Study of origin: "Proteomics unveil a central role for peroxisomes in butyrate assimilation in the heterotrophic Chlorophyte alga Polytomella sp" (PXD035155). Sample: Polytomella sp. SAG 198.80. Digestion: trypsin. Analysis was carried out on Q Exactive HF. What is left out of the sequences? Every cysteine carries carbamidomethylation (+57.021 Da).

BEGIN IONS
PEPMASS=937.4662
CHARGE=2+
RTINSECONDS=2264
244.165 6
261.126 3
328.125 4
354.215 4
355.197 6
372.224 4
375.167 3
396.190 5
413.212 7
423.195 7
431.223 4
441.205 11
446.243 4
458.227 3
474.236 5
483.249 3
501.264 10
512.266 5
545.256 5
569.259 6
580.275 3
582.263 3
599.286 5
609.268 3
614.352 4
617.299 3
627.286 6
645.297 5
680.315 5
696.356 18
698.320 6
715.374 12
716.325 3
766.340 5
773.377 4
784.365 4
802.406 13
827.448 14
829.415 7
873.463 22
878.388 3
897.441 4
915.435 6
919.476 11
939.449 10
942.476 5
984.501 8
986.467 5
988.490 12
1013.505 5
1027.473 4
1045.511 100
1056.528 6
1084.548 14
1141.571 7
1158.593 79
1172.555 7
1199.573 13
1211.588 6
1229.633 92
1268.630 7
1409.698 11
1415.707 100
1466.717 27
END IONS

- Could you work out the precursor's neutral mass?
  1872.918 Da, calculated as (m/z − 1.00728) × 2.

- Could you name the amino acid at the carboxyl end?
  Lysine (K).

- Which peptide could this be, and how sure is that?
    GSGGSIWALGDASTIEQPK, probability 0.99

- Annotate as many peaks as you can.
  244.165 is y2, 328.125 is b5-H2O, 354.215 is y3-H2O, 355.197 is y3-NH3, 372.224 is y3, 441.205 is b6-H2O, 483.249 is y4-H2O, 501.264 is y4, 614.352 is y5, 617.299 is a7, 627.286 is b7-H2O, 645.297 is b7, 698.320 is b8-H2O, 829.415 is b9, 873.463 is y8, 988.490 is y9, 1045.511 is y10, 1141.571 is y11-NH3, 1158.593 is y11, 1229.633 is y12, 1415.707 is y13

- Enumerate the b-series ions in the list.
  b7 and b9.

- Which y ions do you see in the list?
  y2, y3, y4, y5, y8, y9, y10, y11, y12 and y13.

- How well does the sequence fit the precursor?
  -2.1 ppm, based on a calculated m/z of 937.4682.